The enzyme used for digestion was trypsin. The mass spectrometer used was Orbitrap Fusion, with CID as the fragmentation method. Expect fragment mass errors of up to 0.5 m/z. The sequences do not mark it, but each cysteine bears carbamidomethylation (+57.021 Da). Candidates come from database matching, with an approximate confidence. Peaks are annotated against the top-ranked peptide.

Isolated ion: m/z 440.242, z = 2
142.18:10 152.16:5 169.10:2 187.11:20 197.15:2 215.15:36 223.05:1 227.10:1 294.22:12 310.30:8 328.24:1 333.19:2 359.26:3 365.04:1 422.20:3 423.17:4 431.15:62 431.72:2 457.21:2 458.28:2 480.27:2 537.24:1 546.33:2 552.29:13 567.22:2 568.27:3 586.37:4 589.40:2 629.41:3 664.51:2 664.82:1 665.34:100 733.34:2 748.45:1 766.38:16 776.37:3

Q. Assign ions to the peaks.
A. 294.22 -> y2, 423.17 -> y3, 552.29 -> y4, 665.34 -> y5, 333.19 -> y5²⁺, 766.38 -> y6, 215.15 -> b2, 328.24 -> b3, 457.21 -> b4, 586.37 -> b5, 733.34 -> b6, 197.15 -> b2-H2O, 310.30 -> b3-H2O, 568.27 -> b5-H2O, 187.11 -> a2, 431.15 -> p-H2O²⁺

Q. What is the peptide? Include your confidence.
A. LTLEEFK (confidence 0.99)